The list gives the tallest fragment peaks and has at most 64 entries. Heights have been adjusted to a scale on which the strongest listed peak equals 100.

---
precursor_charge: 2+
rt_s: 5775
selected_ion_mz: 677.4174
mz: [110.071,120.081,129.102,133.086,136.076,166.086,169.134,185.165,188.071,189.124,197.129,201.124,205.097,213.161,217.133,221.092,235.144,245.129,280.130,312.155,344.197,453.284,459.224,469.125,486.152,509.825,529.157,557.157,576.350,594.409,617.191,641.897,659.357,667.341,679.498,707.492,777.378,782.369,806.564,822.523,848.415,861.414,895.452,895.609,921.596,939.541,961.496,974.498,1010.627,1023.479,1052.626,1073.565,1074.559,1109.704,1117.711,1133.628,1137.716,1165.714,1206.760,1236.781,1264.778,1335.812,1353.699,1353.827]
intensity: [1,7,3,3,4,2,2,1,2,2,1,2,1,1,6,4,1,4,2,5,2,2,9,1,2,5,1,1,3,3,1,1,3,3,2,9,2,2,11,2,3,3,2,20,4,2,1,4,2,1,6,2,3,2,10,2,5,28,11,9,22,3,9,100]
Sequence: FPVDPRKVLIVA (prob. 99%)
PTMs: none
Molecular formula: C65H108N16O15
Monoisotopic mass: 1352.8180 Da
Error: +1.7 ppm
Share of listed intensity explained: 68%
Backbone bonds with an ion: 8 of 11
From protein: BTB/POZ domain-containing protein KCTD3 (KCTD3, Q9Y597)
Location: 180-191
Protein's organism: Homo sapiens
Measured neutral mass: 1352.820 Da
Residues whose order the peaks leave open: P5-V8
Fragment ions: 1353.83: parent, 1165.71: b10, 1264.78: b11, 895.61: y8, 1206.76: y11, 707.49: internal PRKVLI, 1236.78: a11, 459.22: b4, 120.08: Imm-F, 1052.63: b9, 217.13: a2, 1137.72: a10, 312.16: internal PVD, 245.13: b2, 594.41: internal PRKVL, 1109.70: y10, 939.54: b8, 1010.63: y9, 344.20: b3, 189.12: y2

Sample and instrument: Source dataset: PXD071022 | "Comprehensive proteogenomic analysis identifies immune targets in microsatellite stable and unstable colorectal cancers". Derived from Homo sapiens. Sample conditions: material: primary tumor tissue (colon); clinical group: colorectal adenocarcinoma; extract: HLA class I peptides (W6/32 immunoprecipitation). The peptides were measured without protease digestion. The peptides were measured on Orbitrap Ascend.